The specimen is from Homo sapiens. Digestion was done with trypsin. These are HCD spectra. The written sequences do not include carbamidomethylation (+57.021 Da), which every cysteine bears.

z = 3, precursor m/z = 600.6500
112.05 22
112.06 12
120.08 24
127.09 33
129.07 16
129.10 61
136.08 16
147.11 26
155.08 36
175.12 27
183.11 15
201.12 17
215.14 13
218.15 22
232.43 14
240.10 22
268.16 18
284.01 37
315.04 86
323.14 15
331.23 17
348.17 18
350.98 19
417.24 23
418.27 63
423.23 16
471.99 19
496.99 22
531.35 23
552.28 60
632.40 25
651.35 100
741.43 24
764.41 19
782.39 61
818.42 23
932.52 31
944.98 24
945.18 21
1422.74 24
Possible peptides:
#1 TAIHEVMEQQTISIAK selected as M+1 (0.90)
Matched intensity: 50%; Protein: DNA replication licensing factor MCM7 (MCM7, P33993); Position in protein: 456-471; Neutral mass: 1798.928 Da (M+1 peak)
Ions assigned: 651.35 = b6, 418.27 = y4, 782.39 = b7, 129.10 = y1-H2O, 552.28 = b5, 155.08 = b2-H2O, 147.11 = y1, 632.40 = y6, 531.35 = y5, 818.42 = b15-NH3++, 218.15 = y2, 268.16 = b3-H2O, 331.23 = y3, 201.12 = y2-NH3, 423.23 = b4, 215.14 = int TI